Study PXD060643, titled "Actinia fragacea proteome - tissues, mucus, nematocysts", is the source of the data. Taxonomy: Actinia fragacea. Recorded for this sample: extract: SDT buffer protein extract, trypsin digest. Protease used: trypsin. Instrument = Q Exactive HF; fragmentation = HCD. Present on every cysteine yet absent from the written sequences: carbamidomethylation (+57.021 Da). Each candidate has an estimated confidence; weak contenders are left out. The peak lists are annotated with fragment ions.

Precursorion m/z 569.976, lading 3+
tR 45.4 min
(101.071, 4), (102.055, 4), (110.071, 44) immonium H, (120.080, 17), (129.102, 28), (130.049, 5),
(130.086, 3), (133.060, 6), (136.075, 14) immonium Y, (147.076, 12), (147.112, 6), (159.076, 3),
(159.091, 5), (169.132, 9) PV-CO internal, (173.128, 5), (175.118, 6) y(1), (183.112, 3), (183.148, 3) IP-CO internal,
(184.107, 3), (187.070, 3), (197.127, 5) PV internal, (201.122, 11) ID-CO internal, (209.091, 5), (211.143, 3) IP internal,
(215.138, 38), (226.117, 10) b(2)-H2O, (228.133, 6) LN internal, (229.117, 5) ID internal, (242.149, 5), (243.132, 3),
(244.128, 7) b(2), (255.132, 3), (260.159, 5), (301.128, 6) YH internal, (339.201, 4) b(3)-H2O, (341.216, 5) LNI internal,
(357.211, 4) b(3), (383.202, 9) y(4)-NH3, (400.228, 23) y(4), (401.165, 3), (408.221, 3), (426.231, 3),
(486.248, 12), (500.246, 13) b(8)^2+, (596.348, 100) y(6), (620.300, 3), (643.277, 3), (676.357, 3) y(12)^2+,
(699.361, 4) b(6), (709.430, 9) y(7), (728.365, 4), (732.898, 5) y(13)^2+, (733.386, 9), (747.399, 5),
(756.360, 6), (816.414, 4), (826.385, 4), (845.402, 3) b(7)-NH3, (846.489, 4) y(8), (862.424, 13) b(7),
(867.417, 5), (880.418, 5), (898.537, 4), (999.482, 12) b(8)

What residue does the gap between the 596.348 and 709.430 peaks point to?
Gap: 113.082 | Match: leucine or isoleucine (L/I) | Residue mass: 113.084

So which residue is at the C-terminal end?
R, that is, arginine.

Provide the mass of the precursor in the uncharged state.
It is 1706.906 Da, since (m/z − 1.00728) × 3 gives that value.

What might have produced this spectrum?
DKLNIDYHIPVPGAR
Estimated probability: 0.99
Alternative assignments: n/a

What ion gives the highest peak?
m/z 596.348 is identified as y(6), representing the last 6 residues (PVPGAR), charge 1+.

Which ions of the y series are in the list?
y1, y4, y6, y7, y8, y12 and y13.

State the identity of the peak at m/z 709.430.
m/z 709.430 represents y(7), namely the last 7 residues (IPVPGAR), charge 1+.

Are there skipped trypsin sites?
Missed after K2; count 1.